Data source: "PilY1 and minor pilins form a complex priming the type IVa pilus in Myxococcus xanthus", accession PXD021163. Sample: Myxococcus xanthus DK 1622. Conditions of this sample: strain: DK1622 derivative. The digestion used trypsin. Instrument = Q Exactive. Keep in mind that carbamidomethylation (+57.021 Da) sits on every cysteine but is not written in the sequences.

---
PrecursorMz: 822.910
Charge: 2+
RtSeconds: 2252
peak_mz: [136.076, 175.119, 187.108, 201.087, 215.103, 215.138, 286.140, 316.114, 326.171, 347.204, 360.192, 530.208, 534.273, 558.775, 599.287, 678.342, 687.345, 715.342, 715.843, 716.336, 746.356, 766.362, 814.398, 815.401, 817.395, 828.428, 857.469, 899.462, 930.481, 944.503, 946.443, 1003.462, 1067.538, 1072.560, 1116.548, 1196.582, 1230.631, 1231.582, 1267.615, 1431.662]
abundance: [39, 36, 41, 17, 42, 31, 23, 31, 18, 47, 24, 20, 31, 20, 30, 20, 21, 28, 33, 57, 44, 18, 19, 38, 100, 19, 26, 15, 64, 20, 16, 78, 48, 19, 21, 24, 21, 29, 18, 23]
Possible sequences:
#1 LTYAEHLAFHDTAR: 99%
Formula: C74H109N21O22; Calculated monoisotopic mass: 1643.8056 Da; Cleavages seen: 11 of 13; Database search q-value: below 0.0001; Source protein: Glutamate--cysteine ligase (MXAN_5806, Q1D080); Residues: 357-370; Measured neutral mass: 1643.805 Da; Stretches of unproven order: H10-D11, T12-A13
Ions assigned:
Imm-Y 136.076
y1+ 175.119
AE internal 201.087
b2+ 215.138
y3+ 347.204
b3-H2O+ 360.192
y9++ 534.273
y5+ 599.287
a6+ 687.345
b6+ 715.342
y12++ 715.843
y6+ 746.356
y13++ 766.362
prec-NH3++ 814.398
y7+ 817.395
b7+ 828.428
b8+ 899.462
y8+ 930.481
y9+ 1067.538
y10+ 1196.582
y11+ 1267.615
Probably mixed in: DVAEDIGMHESTVSR, charge 2, m/z 823.38; its peaks: b2+ 215.103, b3+ 286.140, b5+ 530.208, y6+ 678.342, y7+ 815.401, y8+ 946.443, y9+ 1003.462, y10+ 1116.548, y13+ 1431.662